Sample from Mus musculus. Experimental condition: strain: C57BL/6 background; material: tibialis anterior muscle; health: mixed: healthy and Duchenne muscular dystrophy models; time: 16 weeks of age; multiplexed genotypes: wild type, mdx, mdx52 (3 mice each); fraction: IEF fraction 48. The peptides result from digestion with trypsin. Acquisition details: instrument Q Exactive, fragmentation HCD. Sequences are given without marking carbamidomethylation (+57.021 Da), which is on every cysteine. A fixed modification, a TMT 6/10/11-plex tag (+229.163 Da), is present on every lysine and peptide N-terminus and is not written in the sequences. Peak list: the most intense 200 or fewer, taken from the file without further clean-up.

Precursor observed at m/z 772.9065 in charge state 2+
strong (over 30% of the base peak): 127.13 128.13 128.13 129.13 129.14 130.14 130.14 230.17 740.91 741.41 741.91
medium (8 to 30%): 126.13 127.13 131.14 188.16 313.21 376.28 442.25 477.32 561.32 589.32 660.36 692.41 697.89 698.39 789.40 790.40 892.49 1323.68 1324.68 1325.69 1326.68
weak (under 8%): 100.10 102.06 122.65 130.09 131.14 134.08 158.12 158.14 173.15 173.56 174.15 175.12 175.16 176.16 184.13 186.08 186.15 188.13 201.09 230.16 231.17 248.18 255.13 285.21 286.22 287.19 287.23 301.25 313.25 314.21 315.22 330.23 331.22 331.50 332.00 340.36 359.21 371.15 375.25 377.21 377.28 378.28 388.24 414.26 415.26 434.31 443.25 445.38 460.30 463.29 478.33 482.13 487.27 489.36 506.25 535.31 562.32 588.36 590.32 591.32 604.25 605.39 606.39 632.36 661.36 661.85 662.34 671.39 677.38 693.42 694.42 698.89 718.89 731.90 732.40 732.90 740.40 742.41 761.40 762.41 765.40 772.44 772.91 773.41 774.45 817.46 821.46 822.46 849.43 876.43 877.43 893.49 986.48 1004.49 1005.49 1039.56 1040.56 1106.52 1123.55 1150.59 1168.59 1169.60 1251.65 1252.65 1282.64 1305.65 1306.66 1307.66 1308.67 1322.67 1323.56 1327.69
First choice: M(+15.99)EFAESQTK
Reliability: 99%
Modifications: oxidation on M1 | Molecular formula: C61[13C]8H111N13[15N]2O22S | Calculated monoisotopic mass: 1543.7958 Da | Explained intensity: 75% | Bonds covered: 8 of 8 | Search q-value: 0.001 | Measured neutral mass: 1543.798 Da | Residues whose order the peaks leave open: none
Marked peaks: 102.06 [immonium E]; 126.13 [reporter]; 127.13 [reporter]; 127.13 [reporter]; 128.13 [reporter]; 128.13 [reporter]; 129.13 [reporter]; 129.14 [reporter]; 130.14 [reporter]; 130.14 [reporter]; 131.14 [reporter]; 131.14 [reporter]; 230.17 [intact tag]; 231.17 [intact tag M+1]; 376.28 [y1]; 377.21 [b1]; 377.28 [y1 M+1]; 378.28 [y1 M+2]; 442.25 [b2-CH4SO]; 443.25 [b2-CH4SO M+1]; 460.30 [y2-NH3]; 477.32 [y2]; 478.33 [y2 M+1]; 506.25 [b2]; 588.36 [y3-NH3]; 589.32 [b3-CH4SO]; 590.32 [b3-CH4SO M+1]; 605.39 [y3]; 606.39 [y3 M+1]; 660.36 [b4-CH4SO]; 661.36 [b4-CH4SO M+1]; 692.41 [y4]; 693.42 [y4 M+1]; 694.42 [y4 M+2]; 740.91 [prec-CH4SO²⁺]; 741.41 [prec-CH4SO²⁺ M+1]; 741.91 [prec-CH4SO²⁺ M+2]; 742.41 [prec-CH4SO²⁺ M+3]; 772.91 [prec²⁺]; 773.41 [prec²⁺ M+1]; 789.40 [b5-CH4SO]; 790.40 [b5-CH4SO M+1]; 821.46 [y5]; 822.46 [y5 M+1]; 876.43 [b6-CH4SO]; 877.43 [b6-CH4SO M+1]; 892.49 [y6]; 1004.49 [b7-CH4SO]; 1005.49 [b7-CH4SO M+1]; 1039.56 [y7]; 1040.56 [y7 M+1]; 1150.59 [y8-H2O]